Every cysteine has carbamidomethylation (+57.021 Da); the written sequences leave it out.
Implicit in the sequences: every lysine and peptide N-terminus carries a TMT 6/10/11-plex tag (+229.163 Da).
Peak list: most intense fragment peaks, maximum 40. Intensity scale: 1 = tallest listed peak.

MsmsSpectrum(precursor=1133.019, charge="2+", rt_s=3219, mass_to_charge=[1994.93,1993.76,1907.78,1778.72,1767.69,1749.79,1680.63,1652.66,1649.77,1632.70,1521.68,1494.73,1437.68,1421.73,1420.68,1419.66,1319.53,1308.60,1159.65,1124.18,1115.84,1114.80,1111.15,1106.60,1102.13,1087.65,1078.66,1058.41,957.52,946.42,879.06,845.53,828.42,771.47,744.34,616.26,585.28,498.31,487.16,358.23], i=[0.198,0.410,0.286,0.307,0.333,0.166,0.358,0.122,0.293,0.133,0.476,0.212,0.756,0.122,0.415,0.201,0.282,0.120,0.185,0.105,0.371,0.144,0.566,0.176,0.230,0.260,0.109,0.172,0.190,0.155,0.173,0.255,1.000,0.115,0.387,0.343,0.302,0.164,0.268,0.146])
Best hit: QEEQTTCTTEGWSPEPR
Reliability: near certain
PTMs: only the fixed ones
Molecular formula: C91[13C]4H146N25[15N]O36S
Monoisotopic mass: 2264.0218 Da
Explained intensity: 84%
Backbone bonds with an ion: 14 of 16
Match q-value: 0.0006
Organism: Homo sapiens
Stretches of unproven order: P14-E15, P16-R17
Assignments: b1 at 358.23, b2 at 487.16, y4 at 498.31, y5 at 585.28, b3 at 616.26, b4 at 744.34, y6 at 771.47, y7 at 828.42, b5 at 845.53, b6 at 946.42, y8 at 957.52, y9 at 1058.41, a7 at 1078.66, b7 at 1106.60, precursor-H2O++ at 1124.18, y10 at 1159.65, b9 at 1308.60, y11 at 1319.53, b10-H2O at 1419.66, y12 at 1420.68, y12 13C at 1421.73, b10 at 1437.68, b11 at 1494.73, y13 at 1521.68, y14-NH3 at 1632.70, y14 at 1649.77, a12 at 1652.66, b12 at 1680.63, b13-H2O at 1749.79, b13 at 1767.69, y15 at 1778.72, y16 at 1907.78, b15 at 1993.76, b15 13C at 1994.93

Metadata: Organism of origin: Homo sapiens. Recorded for this sample: material: bronchoalveolar lavage fluid supernatant; mixed groups: active TB pretreatment and end of treatment in one TMT set; extract: albumin and IgG depleted, C18 StageTip fractionated peptides; fraction: fraction 1. Protein cleavage by trypsin. The measurements used Orbitrap Fusion Lumos as the mass spectrometer and CID for fragmentation. MS2 resolution: low (0.5 m/z tolerance).